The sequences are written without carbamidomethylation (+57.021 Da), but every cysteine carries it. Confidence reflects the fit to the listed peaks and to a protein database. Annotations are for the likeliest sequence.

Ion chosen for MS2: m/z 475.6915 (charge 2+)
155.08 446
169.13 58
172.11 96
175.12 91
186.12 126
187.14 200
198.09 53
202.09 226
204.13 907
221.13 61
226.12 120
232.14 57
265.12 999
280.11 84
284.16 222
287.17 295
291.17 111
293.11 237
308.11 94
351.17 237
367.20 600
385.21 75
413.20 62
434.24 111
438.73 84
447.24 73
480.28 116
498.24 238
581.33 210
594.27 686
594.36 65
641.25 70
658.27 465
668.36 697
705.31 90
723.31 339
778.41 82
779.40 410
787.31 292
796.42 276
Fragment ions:
265.12: a2+
204.13: y2+
594.27: y5-CH4SO+
658.27: y5+
723.31: y6-CH4SO+
287.17: y3-CH4SO+
787.31: y6+
498.24: y4+
293.11: b2+
351.17: y3+
186.12: y2-H2O+
434.24: y4-CH4SO+
641.25: y5-NH3+
Ranked matches:
* YECFM[+15.9949]GK (prob. 0.99)
Mods: oxidation on M5
Cleavages seen: 5 of 6
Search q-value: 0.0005
Precursor neutral mass: 949.368 Da
Residues the ladder does not order: G6-K7

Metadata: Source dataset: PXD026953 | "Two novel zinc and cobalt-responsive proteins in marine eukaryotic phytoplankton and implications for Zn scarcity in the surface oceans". The study asks how marine diatoms respond at the proteome level to scarce zinc and cobalt, and identifies two Zn/Co responsive proteins (ZCRP-A and ZCRP-B). In this dataset, Thalassiosira pseudonana cultures grown with added zinc (no cobalt) or with a range of added cobalt (no zinc) were analysed by label-free global proteomics. Sample conditions: organism: Thalassiosira pseudonana; strain: CCMP1335; material: whole cells; treatment: cobalt added (no zinc); time: log phase; medium: EDTA-buffered trace metal seawater medium. For digestion, trypsin was used. Spectra were acquired on Q Exactive.